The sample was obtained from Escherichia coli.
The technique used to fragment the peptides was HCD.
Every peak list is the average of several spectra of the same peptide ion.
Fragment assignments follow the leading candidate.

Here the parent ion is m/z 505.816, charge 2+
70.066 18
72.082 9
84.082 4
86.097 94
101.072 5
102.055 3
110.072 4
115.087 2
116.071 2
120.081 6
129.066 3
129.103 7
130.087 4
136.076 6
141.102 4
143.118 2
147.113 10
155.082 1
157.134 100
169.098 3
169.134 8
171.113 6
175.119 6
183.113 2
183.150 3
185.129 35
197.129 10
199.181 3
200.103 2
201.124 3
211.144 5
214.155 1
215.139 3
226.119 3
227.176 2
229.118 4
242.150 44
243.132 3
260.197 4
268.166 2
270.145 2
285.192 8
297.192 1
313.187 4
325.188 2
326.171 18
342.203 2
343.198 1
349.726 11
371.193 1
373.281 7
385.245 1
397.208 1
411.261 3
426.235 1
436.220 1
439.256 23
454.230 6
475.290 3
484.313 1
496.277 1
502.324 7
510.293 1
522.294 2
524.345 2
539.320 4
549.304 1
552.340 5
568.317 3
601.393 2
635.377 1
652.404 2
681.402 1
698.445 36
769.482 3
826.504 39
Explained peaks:
  70.07 immonium P
  72.08 immonium V
  84.08 immonium K-NH3
  86.10 immonium L/I
  101.07 internal-GA-CO
  102.06 immonium E
  129.07 internal-GA
  129.10 y1-H2O
  130.09 y1-NH3
  141.10 internal-AP-CO
  143.12 internal-LG-CO
  147.11 y1
  157.13 a2
  169.10 internal-AP
  169.13 internal-PV-CO
  171.11 internal-LG
  185.13 b2
  197.13 internal-PV
  199.18 internal-LI-CO
  201.12 internal-VE-CO
  214.16 a3
  215.14 internal-EL-CO
  226.12 internal-GAP
  227.18 internal-LI
  229.12 internal-VE
  242.15 b3
  243.13 internal-EL
  260.20 y2
  268.17 internal-APV
  285.19 a4
  313.19 b4
  325.19 internal-GAPV
  326.17 internal-PVE
  342.20 internal-VEL
  349.73 y6++
  373.28 y3
  385.25 y7++
  397.21 internal-APVE
  439.26 internal-PVEL
  484.31 y4-H2O
  502.32 y4
  552.34 internal-PVELI
  601.39 y5
  698.45 y6
  769.48 y7
  826.50 y8
Rank 1: ALGAPVELIK
P(correct): 0.99
Other contenders: none found
Mods: none; Calculated monoisotopic mass: 1009.6172 Da; Bond coverage: 8 of 9; Organism: Escherichia coli